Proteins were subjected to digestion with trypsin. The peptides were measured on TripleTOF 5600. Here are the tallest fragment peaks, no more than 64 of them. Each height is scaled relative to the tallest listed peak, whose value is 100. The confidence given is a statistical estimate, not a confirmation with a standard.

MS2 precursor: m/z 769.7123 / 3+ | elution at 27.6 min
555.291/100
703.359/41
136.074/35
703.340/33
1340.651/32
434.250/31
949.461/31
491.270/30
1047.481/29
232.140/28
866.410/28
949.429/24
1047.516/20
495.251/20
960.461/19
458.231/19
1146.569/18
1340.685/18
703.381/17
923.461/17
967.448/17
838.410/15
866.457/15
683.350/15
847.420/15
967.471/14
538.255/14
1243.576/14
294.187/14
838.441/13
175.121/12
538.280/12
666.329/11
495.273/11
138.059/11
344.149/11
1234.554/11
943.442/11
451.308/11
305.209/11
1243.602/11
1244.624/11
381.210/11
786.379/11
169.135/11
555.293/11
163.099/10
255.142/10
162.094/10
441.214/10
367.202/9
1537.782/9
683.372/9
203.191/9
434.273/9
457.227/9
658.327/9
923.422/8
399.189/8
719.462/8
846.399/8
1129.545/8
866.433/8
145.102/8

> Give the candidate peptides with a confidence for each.
[iTRAQ8plex]-EGPDYTPPVSNYQPPEGR
Estimated confidence: 99%

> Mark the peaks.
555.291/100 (y5)
703.359/41 (b4)
136.074/35 (immonium Y)
703.340/33 (?)
1340.651/32 (y12)
434.250/31 (b1)
949.461/31 (b6-H2O)
491.270/30 (b2)
1047.481/29 (y9)
232.140/28 (y2)
866.410/28 (b5)
949.429/24 (?)
1047.516/20 (?)
495.251/20 (int(PPVSN))
960.461/19 (y8)
458.231/19 (y4)
1146.569/18 (y10)
1340.685/18 (?)
703.381/17 (?)
923.461/17 (?)
967.448/17 (?)
838.410/15 (?)
866.457/15 (?)
683.350/15 (y6)
847.420/15 (?)
967.471/14 (b6)
538.255/14 (y5-NH3)
1243.576/14 (?)
294.187/14 (?)
838.441/13 (?)
175.121/12 (y1)
538.280/12 (?)
666.329/11 (y6-NH3)
495.273/11 (?)
138.059/11 (?)
344.149/11 (?)
1234.554/11 (?)
943.442/11 (y8-NH3)
451.308/11 (?)
305.209/11 (intact tag)
1243.602/11 (y11)
1244.624/11 (?)
381.210/11 (int(PPVS))
786.379/11 (?)
169.135/11 (?)
555.293/11 (?)
163.099/10 (?)
255.142/10 (?)
162.094/10 (?)
441.214/10 (y4-NH3)
367.202/9 (?)
1537.782/9 (?)
683.372/9 (?)
203.191/9 (?)
434.273/9 (?)
457.227/9 (?)
658.327/9 (?)
923.422/8 (?)
399.189/8 (?)
719.462/8 (?)
846.399/8 (y7)
1129.545/8 (y10-NH3)
866.433/8 (?)
145.102/8 (?)

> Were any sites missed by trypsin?
No site was missed.

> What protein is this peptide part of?
Large ribosomal subunit protein mL40 (MRPL40, A0ABI7ZZU4), residues 174 to 191.

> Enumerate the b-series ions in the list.
b1, b2, b4, b5 and b6.